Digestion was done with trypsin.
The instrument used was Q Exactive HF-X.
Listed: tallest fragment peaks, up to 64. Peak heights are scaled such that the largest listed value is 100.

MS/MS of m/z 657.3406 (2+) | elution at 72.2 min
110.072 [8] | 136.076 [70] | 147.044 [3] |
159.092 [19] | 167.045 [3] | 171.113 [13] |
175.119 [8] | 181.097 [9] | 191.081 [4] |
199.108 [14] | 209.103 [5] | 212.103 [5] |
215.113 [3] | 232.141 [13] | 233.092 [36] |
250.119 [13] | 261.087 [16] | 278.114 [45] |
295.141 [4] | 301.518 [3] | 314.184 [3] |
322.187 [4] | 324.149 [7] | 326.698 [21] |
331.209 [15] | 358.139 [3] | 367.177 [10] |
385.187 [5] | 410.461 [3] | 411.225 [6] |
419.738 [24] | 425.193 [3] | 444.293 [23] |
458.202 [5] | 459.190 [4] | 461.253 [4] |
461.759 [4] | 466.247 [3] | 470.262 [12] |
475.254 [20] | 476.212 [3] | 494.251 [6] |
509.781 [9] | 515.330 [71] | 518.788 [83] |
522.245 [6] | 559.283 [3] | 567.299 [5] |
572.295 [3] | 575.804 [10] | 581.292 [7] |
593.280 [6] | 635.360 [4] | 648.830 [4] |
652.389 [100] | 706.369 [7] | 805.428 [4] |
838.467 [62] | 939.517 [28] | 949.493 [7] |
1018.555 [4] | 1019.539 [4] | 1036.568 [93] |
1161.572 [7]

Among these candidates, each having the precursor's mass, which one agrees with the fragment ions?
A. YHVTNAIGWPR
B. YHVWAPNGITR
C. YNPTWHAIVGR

C, YNPTWHAIVGR. Match counts for b and y ions: 2 for A, 2 for B and 16 for C.

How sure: confident, 99%
Annotation: 110.072: Imm-H, 136.076: Imm-Y, 159.092: Imm-W, 171.113: int(PT-CO), 175.119: y1+, 181.097: int(PT-H2O), 199.108: int(PT), 209.103: int(HA), 212.103: int(NP), 215.113: y2-NH3+, 232.141: y2+, 250.119: a2+, 261.087: b2-NH3+, 278.114: b2+, 314.184: y3-NH3+, 322.187: int(HAI), 326.698: y6++, 331.209: y3+, 358.139: b3-NH3+, 367.177: int(PTW-H2O), 385.187: int(PTW), 411.225: y7-NH3++, 419.738: y7++, 425.193: int(TWH), 444.293: y4+, 458.202: b4-H2O+, 459.190: b4-NH3+, 461.253: y8-H2O++, 461.759: y8-H2O++ isotope, 470.262: y8++, 476.212: b4+, 509.781: y9-H2O++, 515.330: y5+, 518.788: y9++, 522.245: int(PTWH), 567.299: y10-NH3++, 575.804: y10++, 593.280: int(PTWHA), 635.360: y6-NH3+, 648.830: precursor-NH3++, 652.389: y6+, 706.369: int(PTWHAI), 838.467: y7+, 939.517: y8+, 1018.555: y9-H2O+, 1019.539: y9-NH3+, 1036.568: y9+